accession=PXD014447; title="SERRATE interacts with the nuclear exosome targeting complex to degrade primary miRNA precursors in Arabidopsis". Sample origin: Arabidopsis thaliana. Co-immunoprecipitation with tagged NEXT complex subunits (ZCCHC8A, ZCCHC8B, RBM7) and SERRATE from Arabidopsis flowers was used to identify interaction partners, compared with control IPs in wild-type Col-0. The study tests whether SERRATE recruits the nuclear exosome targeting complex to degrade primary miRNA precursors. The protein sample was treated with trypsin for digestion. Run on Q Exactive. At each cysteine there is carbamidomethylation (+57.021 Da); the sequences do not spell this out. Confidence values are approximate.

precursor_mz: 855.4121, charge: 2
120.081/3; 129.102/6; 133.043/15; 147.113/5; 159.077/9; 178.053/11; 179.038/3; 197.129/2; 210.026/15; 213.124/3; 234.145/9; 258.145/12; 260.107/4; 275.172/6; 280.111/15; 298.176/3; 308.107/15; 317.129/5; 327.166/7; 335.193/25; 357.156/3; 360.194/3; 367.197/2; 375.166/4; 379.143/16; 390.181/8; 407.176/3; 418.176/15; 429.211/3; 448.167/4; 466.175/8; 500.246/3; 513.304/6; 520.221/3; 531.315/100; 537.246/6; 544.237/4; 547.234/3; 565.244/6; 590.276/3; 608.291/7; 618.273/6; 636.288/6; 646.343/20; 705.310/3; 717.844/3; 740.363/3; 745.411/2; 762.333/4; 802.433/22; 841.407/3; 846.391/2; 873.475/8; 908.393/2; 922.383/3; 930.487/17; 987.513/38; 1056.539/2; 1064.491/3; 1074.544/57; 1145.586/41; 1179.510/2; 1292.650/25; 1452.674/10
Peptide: TGVCFASGGAGVDPVTSK
Reliability: 99%
Modified residues: only the fixed ones
Chemical formula: C72H116N20O26S
Explained intensity: 87%
Backbone bonds with an ion: 15 of 17
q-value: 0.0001
Neutral mass: 1708.810 Da
Peak labels: 147.11 -> y1 | 234.15 -> y2 | 335.19 -> y3 | 531.32 -> y5 | 646.34 -> y6 | 745.41 -> y7 | 802.43 -> y8 | 873.48 -> y9 | 930.49 -> y10 | 987.51 -> y11 | 1074.54 -> y12 | 1145.59 -> y13 | 1292.65 -> y14 | 1452.67 -> y15 | 159.08 -> b2 | 258.15 -> b3 | 418.18 -> b4 | 565.24 -> b5 | 636.29 -> b6 | 908.39 -> b10 | 1064.49 -> b12 | 1179.51 -> b13 | 129.10 -> y1-H2O | 513.30 -> y5-H2O | 1056.54 -> y12-H2O | 717.84 -> y15-H2O²⁺ | 547.23 -> b5-H2O | 618.27 -> b6-H2O | 705.31 -> b7-H2O | 762.33 -> b8-H2O | 390.18 -> a4 | 537.25 -> a5 | 608.29 -> a6 | 197.13 -> internal PV | 260.11 -> internal VC | 280.11 -> internal CF-CO | 298.18 -> internal PVT | 308.11 -> internal CF | 317.13 -> internal GVC | 379.14 -> internal CFA | 407.18 -> internal VCF | 466.18 -> internal CFAS | 120.08 -> imm. F | 133.04 -> imm. C(cam)